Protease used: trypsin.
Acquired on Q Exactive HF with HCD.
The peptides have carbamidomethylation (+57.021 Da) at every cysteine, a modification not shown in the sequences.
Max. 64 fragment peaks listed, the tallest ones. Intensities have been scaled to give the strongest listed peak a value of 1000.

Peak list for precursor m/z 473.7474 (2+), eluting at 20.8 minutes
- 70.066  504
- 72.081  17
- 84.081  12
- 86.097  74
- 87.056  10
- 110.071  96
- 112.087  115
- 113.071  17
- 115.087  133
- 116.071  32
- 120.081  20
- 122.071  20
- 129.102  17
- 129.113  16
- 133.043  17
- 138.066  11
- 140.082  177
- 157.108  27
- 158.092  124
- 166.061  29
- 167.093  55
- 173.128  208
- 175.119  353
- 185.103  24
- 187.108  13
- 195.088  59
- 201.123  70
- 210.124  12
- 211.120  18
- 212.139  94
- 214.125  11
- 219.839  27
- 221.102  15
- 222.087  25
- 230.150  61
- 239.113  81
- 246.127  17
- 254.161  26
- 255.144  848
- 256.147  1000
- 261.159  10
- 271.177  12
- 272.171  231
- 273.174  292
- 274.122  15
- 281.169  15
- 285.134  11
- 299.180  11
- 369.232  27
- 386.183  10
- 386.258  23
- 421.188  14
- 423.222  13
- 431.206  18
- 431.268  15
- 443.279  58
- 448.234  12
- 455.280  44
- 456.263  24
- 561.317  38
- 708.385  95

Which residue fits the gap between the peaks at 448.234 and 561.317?
Measured gap 113.083 versus residue mass 113.084: a match to leucine or isoleucine (L/I).

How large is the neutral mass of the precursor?
Evaluating 2 × (m/z − 1.00728) gives 945.480 Da.

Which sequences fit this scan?
THFLCLR
P(correct): 0.90

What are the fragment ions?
{"y1": 175.119, "y3": 448.234, "y4": 561.317, "y5": 708.385, "y6 2+": 423.222, "b2": 239.113, "b3": 386.183, "y1-H2O": 157.108, "y1-NH3": 158.092, "y2-NH3": 271.177, "y3-NH3": 431.206, "b2-H2O": 221.102, "a2": 211.120, "imm. L/I": 86.097, "imm. H": 110.071, "imm. R-NH3": 112.087, "imm. F": 120.081, "imm. R": 129.113, "imm. C(cam)": 133.043}

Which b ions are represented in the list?
b2 and b3.